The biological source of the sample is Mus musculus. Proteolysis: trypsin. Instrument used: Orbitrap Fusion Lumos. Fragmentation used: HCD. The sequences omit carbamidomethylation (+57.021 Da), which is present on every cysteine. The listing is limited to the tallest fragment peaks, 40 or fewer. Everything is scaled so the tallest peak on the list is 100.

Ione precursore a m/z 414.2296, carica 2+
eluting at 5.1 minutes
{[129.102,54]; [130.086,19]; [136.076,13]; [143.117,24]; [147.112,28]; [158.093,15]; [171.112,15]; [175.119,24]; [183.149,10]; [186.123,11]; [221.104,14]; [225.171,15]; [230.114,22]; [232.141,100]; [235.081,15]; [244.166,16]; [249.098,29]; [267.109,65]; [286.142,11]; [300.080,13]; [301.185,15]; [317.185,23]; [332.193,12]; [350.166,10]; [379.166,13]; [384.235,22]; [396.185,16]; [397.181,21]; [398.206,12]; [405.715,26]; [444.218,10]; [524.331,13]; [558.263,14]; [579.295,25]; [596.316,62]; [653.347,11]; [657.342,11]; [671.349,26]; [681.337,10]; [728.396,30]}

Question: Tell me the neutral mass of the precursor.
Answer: Computed: 826.445 Da. Method: (m/z − 1.00728) × 2.

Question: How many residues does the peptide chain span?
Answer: It contains 7 residues.

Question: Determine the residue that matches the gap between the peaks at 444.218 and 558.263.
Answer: The gap comes to 114.045. The residue that fits is asparagine (N), residue mass 114.043.

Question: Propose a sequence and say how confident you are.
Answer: RLNPDGR (98%)

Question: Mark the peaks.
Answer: [(232.141, "y2"), (596.316, "b5"), (405.715, "prec-NH3²⁺"), (671.349, "y6"), (579.295, "b5-NH3"), (175.119, "y1"), (384.235, "b3"), (158.093, "y1-NH3"), (558.263, "y5"), (444.218, "y4")]

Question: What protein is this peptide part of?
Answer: DnaJ homolog subfamily B member 4 (Dnajb4, Q9D832), residues 185 to 191; it is shared, with other genes numbering 1.

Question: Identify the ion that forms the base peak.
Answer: Peak m/z 232.141 -> y2: the last 2 residues (GR), charge 1+.

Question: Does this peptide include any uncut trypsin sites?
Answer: Yes; the enzyme missed 1, after R1.

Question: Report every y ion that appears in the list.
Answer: y1, y2, y4, y5 and y6.